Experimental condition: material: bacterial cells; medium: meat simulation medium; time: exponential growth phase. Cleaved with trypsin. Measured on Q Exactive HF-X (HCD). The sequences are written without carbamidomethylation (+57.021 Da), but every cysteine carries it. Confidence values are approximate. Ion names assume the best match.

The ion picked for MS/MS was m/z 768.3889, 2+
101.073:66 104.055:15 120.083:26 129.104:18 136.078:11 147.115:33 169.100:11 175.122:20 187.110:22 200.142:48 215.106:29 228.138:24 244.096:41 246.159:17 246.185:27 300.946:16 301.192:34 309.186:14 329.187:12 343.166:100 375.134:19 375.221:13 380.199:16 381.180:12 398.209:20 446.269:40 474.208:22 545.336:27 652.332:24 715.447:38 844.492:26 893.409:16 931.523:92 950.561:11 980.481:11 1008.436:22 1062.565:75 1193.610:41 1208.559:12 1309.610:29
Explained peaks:
y1: 147.115
y2: 246.185
y4: 446.269
y5: 545.336
y7: 715.447
y8: 844.492
y9: 931.523
y10: 1062.565
y11: 1193.610
b2: 215.106
b3: 343.166
b4: 474.208
y1-H2O: 129.104
y12-H2O^2+: 652.332
a2: 187.110
internal DQ: 244.096
imm(Q): 101.073
imm(M): 104.055
Best match: VDQMMSEGLVAEVK - very high
Precursor error: +17.0 ppm
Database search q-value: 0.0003
Protein: tRNA dimethylallyltransferase (miaA, A0A2X0QGZ7)
Residues: 210-223
Measured neutral mass: 1534.763 Da
Stretches of unproven order: V1-D2, G8-L9, A11-E12